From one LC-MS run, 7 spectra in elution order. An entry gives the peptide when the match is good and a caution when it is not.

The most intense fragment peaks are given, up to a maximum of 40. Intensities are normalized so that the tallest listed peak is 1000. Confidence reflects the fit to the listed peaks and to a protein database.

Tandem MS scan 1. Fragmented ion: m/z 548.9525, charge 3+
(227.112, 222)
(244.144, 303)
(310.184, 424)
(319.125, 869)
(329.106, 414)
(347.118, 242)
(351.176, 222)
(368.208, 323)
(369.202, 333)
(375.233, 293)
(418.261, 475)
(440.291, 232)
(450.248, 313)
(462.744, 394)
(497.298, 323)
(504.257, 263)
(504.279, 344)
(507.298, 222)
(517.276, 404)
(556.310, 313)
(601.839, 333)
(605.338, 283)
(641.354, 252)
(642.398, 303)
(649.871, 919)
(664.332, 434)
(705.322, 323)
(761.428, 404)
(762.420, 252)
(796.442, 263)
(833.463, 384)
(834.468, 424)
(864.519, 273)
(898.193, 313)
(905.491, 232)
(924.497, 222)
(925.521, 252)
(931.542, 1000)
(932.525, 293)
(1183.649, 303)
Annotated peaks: y2-H2O 244.14; a2 319.13; b2-H2O 329.11; b2 347.12; internal PNR 368.21; y3 375.23; y4 504.28; y11-NH3++ 641.35; y11++ 649.87; y6 761.43; y10-H2O 1183.65
Peptide call: C[+57.0215]WPNRVAKEQ[+0.9840]ISR 35% or something else 65%

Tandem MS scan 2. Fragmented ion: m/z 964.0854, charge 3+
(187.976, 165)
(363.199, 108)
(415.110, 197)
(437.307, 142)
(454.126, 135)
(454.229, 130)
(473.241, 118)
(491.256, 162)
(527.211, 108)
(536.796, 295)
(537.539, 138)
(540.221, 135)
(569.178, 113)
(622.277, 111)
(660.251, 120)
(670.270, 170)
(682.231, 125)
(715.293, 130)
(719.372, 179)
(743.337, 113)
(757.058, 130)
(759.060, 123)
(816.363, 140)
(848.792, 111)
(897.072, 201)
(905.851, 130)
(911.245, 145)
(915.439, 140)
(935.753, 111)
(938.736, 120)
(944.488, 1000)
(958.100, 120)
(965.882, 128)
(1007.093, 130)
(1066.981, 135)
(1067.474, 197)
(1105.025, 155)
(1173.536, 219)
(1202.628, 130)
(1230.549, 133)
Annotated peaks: y3 363.20; b4-NH3 415.11; y4-H2O 473.24; y4 491.26; b5-H2O 527.21; y9++ 536.80; b6 682.23; b13++ 715.29; y6 719.37; y23+++ 897.07; y8 944.49; prec-H2O+++ 958.10; y19++ 1105.03; y20++ 1173.54
Peptide call: SNDDLDVSESKGC[+57.0215]MEEKPQEVQTSR and a sodium ion in place of a proton (+21.982 Da), position not fixed by the fragments 40% or something else 60%

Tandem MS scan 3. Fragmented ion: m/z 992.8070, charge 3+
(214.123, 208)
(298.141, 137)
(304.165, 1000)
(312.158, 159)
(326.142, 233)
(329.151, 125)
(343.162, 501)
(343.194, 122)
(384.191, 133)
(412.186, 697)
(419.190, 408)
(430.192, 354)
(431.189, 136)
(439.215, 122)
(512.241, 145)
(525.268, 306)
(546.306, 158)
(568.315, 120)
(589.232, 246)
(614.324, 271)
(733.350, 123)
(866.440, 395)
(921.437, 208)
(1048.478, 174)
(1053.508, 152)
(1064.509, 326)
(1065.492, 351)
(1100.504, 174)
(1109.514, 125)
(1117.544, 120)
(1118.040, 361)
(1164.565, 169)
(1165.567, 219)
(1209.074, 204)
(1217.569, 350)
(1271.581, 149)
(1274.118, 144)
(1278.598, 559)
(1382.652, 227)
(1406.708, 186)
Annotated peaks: b2 214.12; y2 304.17; b3-NH3 326.14; internal AEQ 329.15; b3 343.16; b4-H2O 412.19; y3 419.19; b4 430.19; b5-H2O 525.27; internal PDLKN 568.32; b6 614.32; y6 733.35; y16++ 866.44; y8 921.44; y10-NH3 1048.48; y19++ 1053.51; y10 1065.49; y20++ 1117.54; y11 1164.57; y11 isotope 1165.57; y22-NH3++ 1209.07; y22++ 1217.57; y23++ 1274.12; y12 1278.60; y13 1406.71
Peptide call: NVESIAEQMENPDLKNVGSSTGEKN[+0.9840]ER 95%

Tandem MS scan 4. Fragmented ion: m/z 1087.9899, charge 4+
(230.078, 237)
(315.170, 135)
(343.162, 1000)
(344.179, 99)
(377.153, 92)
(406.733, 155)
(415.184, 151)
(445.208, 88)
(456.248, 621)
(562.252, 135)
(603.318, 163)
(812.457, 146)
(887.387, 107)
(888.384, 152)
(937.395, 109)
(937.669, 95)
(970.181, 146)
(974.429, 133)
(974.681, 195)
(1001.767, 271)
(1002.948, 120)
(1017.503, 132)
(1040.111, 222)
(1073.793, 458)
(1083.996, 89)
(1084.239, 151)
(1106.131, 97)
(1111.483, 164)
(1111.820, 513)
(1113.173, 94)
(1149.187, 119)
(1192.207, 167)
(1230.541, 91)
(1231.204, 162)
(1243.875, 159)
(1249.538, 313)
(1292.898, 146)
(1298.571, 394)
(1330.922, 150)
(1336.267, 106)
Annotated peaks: b2 230.08; a3 315.17; b3 343.16; y6++ 406.73; internal GDEI 415.18; b4 456.25; b5 603.32; y6 812.46; b8-NH3 887.39; y26+++ 1001.77; b9 1017.50; y27+++ 1040.11; y28+++ 1073.79; y29+++ 1111.48; y29+++ isotope 1111.82; y30+++ 1149.19; y31+++ 1192.21; y32+++ 1230.54; y33+++ 1249.54; y34+++ 1298.57; y35+++ 1336.27
Peptide call: DNLLFGDEIITN[+0.9840]GFHSC[+57.0215]ESDEEDRASHASSSDWTPRPR 55% or DNLLFGDEIITNGFHSC[+57.0215]ESDEEDRASHASSSDWTPRPR with an M+1 precursor 5% or something else 40%
Either deamidation, or the instrument picked a heavier isotope.

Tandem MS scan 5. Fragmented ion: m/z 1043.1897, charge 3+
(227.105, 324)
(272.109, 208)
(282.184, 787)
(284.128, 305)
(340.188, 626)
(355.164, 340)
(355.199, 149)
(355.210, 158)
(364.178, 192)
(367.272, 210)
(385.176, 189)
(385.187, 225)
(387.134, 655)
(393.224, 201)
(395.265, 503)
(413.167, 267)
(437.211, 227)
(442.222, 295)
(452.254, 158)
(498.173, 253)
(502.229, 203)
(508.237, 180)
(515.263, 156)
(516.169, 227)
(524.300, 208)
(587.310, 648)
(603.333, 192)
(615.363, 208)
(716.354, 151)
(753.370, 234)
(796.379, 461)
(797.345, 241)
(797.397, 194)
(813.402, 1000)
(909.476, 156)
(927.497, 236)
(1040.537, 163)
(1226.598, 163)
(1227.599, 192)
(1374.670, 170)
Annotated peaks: b3 272.11; internal PLA 282.18; internal PAD 284.13; internal EPL 340.19; internal PEQ 355.16; internal KPE 355.20; b4 387.13; internal PLAI 395.27; internal PADE 413.17; y3-NH3 442.22; b5-H2O 498.17; internal PEQF 502.23; b5 516.17; y4 587.31; y5 716.35; y6-NH3 796.38; b8 797.35; y6 813.40; y7-NH3 909.48; y8 1040.54; y10 1226.60; y10 isotope 1227.60
Peptide call: CPADEPLAIMKPEIVFFGENLPEQFHR 90%

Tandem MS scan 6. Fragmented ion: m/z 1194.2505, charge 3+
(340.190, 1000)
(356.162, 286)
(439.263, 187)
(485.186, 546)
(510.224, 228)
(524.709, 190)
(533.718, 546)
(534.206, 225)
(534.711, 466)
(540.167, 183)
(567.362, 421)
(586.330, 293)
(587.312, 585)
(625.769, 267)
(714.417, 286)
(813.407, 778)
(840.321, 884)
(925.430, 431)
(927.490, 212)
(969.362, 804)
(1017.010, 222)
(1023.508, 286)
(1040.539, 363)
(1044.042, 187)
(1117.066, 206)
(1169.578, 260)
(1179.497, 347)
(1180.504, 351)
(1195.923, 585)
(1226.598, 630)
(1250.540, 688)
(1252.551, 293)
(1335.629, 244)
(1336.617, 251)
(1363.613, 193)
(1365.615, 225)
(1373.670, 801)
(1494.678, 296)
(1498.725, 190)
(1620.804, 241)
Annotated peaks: internal EPL 340.19; b8++ 485.19; internal PADEP 510.22; b9-H2O++ 524.71; b9++ 533.72; b4-NH3 540.17; internal PEIVF 586.33; y4 587.31; b11++ 625.77; y6 813.41; b7 840.32; b8 969.36; y8-NH3 1023.51; y8 1040.54; y17++ 1044.04; y9 1169.58; b10 1179.50; b10 isotope 1180.50; y10 1226.60; b11 1250.54; a12 1335.63; b12 1363.61; y11 1373.67; b13 1494.68
Peptide call: C[+39.9949]PRC[+57.0215]PADEPLAIMKPEIVFFGENLPEQFHR 35% or something else 65%

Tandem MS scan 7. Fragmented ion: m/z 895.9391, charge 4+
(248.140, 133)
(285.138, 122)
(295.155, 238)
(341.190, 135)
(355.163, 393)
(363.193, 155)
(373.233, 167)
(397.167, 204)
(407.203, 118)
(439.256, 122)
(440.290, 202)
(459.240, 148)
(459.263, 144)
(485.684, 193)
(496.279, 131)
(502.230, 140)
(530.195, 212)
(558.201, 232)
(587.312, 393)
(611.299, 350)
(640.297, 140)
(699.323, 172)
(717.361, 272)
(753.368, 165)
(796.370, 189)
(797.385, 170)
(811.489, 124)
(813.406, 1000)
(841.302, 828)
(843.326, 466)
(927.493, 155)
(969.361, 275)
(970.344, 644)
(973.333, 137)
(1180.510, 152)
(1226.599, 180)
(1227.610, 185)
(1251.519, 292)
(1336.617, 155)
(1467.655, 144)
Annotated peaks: y2-NH3 295.16; internal PEQ 355.16; b3 397.17; y6++ 407.20; internal PEIV 439.26; internal PEQF 502.23; y4 587.31; y5-NH3 699.32; y6-NH3 796.37; y6 813.41; b8 969.36; y10 1226.60; y10 isotope 1227.61
Peptide call: C[+39.9949]PRC[+57.0215]PADEPLAIMKPEIVFFGENLPEQFHR 35% or something else 65%

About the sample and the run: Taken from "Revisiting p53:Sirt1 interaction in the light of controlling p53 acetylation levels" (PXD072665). Sampled organism(s): Homo sapiens. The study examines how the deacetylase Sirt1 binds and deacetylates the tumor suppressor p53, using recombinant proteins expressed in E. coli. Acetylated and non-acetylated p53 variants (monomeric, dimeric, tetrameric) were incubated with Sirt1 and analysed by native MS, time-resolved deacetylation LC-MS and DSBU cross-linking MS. Recorded for this sample: material: recombinant Sirt1; treatment: DSBU cross-linking; extract: AspN and trypsin digest. enzyme=trypsin.